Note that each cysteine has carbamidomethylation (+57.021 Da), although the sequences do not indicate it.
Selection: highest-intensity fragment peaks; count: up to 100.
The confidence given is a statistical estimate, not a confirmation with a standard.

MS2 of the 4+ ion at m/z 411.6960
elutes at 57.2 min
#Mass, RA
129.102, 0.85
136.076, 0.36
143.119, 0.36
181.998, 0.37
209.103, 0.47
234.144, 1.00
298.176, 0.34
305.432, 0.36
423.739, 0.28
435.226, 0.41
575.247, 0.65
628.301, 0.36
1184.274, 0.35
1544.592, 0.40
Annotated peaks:
129.102 → y1-H2O
234.144 → y2
435.226 → y9^2+
575.247 → b5
628.301 → y6
Peptide candidates:
- DTRDSAEAVAHAADSK (confidence 0.90)
Modifications: none; Monoisotopic mass: 1642.7547 Da; Precursor error: +0.1 ppm; Neutral mass: 1642.755 Da; Residues the ladder does not order: D1-S5, A6-E7, A8-A10, H11-D14, S15-K16

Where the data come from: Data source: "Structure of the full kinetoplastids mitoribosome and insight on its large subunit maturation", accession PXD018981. Species listed for the study: Leishmania tarentolae and Trypanosoma cruzi cruzi. Proteins were digested with trypsin. Instrument: Q Exactive.